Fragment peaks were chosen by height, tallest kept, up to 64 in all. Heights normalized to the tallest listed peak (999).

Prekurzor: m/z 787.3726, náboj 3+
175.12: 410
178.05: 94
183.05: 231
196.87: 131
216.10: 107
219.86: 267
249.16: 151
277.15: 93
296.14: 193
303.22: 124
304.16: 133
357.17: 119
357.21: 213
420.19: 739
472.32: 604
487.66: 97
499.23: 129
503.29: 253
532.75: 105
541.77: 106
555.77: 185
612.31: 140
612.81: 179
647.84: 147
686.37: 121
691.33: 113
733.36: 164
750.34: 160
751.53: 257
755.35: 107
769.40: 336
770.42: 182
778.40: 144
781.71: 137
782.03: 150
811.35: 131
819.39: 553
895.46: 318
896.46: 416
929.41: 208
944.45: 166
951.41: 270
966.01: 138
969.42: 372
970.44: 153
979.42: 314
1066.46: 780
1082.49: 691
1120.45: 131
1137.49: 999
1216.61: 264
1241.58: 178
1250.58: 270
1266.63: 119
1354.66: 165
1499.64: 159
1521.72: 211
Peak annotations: {"175.12": "y(1)", "503.29": "y(4)", "819.39": "y(7)", "979.42": "y(8)", "1066.46": "y(9)", "1137.49": "y(10)", "1250.58": "y(11)", "1521.72": "y(14)", "420.19": "b(7)++", "499.23": "b(9)++", "555.77": "b(10)++", "612.31": "b(11)++", "647.84": "b(12)++", "929.41": "b(17)++", "1120.45": "y(10)-NH3", "970.44": "y(18)-H2O++", "781.71": "precursor-NH3+++", "612.81": "b(11)++ M+1"}
Best candidate: M[Oxidation]VRPNQD[Dehydrated]GTLIASC[Carbamidomethyl]SNDQTVR
Probability correct: 30%
Also possible: M[Oxidation]VRPNQDGT[Dehydrated]LIASC[Carbamidomethyl]SNDQTVR (confidence 5%)
These differ only in where the modification sits.

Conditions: Organism: Homo sapiens. Experimental condition: material: frontal cortex; clinical group: normal. The protease here was trypsin. Note that the data were acquired on Q Exactive HF with HCD fragmentation.